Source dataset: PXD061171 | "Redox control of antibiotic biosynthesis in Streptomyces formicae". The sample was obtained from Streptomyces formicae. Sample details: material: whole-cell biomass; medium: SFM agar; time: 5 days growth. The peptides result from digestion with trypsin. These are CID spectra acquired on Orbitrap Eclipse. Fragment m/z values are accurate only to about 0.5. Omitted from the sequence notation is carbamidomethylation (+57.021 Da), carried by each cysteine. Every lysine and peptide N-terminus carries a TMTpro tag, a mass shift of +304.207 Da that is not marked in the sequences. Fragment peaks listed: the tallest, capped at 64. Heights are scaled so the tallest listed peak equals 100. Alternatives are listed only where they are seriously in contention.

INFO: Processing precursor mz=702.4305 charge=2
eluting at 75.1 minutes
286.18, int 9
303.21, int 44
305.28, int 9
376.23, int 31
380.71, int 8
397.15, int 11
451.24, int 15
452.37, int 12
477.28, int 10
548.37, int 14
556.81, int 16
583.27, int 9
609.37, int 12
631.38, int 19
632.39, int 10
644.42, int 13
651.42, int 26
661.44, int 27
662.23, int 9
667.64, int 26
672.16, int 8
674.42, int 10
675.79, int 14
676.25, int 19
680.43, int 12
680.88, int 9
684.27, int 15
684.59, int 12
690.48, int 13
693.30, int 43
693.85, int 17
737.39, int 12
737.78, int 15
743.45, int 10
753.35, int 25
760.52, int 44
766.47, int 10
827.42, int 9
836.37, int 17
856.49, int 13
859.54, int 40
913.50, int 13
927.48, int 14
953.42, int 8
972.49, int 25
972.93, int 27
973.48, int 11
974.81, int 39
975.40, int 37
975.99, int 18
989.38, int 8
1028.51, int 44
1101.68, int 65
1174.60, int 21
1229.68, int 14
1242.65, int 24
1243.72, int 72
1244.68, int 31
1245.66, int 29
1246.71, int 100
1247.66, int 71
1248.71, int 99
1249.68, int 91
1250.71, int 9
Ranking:
  ATALVVLEQR, probability 0.99
Molecular formula: C56[13C]7H111N15[15N]2O18
Error: -0.3 ppm
Intensity explained: 28%
Bonds covered: 8 of 9
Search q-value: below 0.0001
Protein match: Putative integral membrane ATPase (KY5_3620, A0A291QAQ9)
Taxon: Streptomyces formicae
Neutral mass: 1402.846 Da
Fragment matches:
286.18, int 9 "y2-NH3"
303.21, int 44 "y2"
305.28, int 9 "?"
376.23, int 31 "b1"
380.71, int 8 "?"
397.15, int 11 "?"
451.24, int 15 "?"
452.37, int 12 "?"
477.28, int 10 "b2"
548.37, int 14 "b3"
556.81, int 16 "?"
583.27, int 9 "?"
609.37, int 12 "?"
631.38, int 19 "?"
632.39, int 10 "?"
644.42, int 13 "y5"
651.42, int 26 "?"
661.44, int 27 "b4"
662.23, int 9 "?"
667.64, int 26 "?"
672.16, int 8 "?"
674.42, int 10 "?"
675.79, int 14 "?"
676.25, int 19 "?"
680.43, int 12 "?"
680.88, int 9 "?"
684.27, int 15 "?"
684.59, int 12 "?"
690.48, int 13 "?"
693.30, int 43 "p-H2O++"
693.85, int 17 "?"
737.39, int 12 "?"
737.78, int 15 "?"
743.45, int 10 "y6"
753.35, int 25 "?"
760.52, int 44 "b5"
766.47, int 10 "?"
827.42, int 9 "?"
836.37, int 17 "?"
856.49, int 13 "y7"
859.54, int 40 "b6"
913.50, int 13 "?"
927.48, int 14 "y8"
953.42, int 8 "?"
972.49, int 25 "?"
972.93, int 27 "?"
973.48, int 11 "?"
974.81, int 39 "?"
975.40, int 37 "?"
975.99, int 18 "?"
989.38, int 8 "?"
1028.51, int 44 "y9"
1101.68, int 65 "b8"
1174.60, int 21 "?"
1229.68, int 14 "b9"
1242.65, int 24 "?"
1243.72, int 72 "?"
1244.68, int 31 "?"
1245.66, int 29 "?"
1246.71, int 100 "?"
1247.66, int 71 "?"
1248.71, int 99 "?"
1249.68, int 91 "?"
1250.71, int 9 "?"